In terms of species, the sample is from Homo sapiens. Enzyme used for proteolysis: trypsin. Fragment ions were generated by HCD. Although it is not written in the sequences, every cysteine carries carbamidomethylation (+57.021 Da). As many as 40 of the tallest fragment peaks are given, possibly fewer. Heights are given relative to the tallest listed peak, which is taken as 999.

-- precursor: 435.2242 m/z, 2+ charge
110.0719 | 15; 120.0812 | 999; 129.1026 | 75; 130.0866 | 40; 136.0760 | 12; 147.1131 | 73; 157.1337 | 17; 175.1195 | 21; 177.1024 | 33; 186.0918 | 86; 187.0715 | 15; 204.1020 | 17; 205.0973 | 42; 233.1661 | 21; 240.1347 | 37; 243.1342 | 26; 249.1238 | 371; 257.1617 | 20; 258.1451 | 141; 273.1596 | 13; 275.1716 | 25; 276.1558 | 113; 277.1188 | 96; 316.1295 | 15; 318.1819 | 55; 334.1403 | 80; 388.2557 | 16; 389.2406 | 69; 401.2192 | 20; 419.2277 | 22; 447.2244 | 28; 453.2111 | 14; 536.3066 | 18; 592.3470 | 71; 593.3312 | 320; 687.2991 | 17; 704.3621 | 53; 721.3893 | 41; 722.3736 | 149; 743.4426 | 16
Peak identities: 147.1131 is y1, 276.1558 is y2, 389.2406 is y3, 536.3066 is y4, 593.3312 is y5, 722.3736 is y6, 277.1188 is b2, 334.1403 is b3, 129.1026 is y1-H2O, 130.0866 is y1-NH3, 258.1451 is y2-H2O, 704.3621 is y6-H2O, 316.1295 is b3-H2O, 249.1238 is a2, 177.1024 is int. GF-CO, 187.0715 is int. EG, 205.0973 is int. GF, 243.1342 is int. IQ[+0.9840], 318.1819 is int. GFI, 447.2244 is int. EGFI, 120.0812 is imm(F)
Shortlist:
- FEGFIQ[+0.9840]K | 0.99
Modifications: deamidation on Q6
Error: +0.9 ppm
Matched intensity: 85%
Bond coverage: 6 of 6
Species: Homo sapiens
Observed mass: 868.434 Da
Order not fixed by the main ion series: none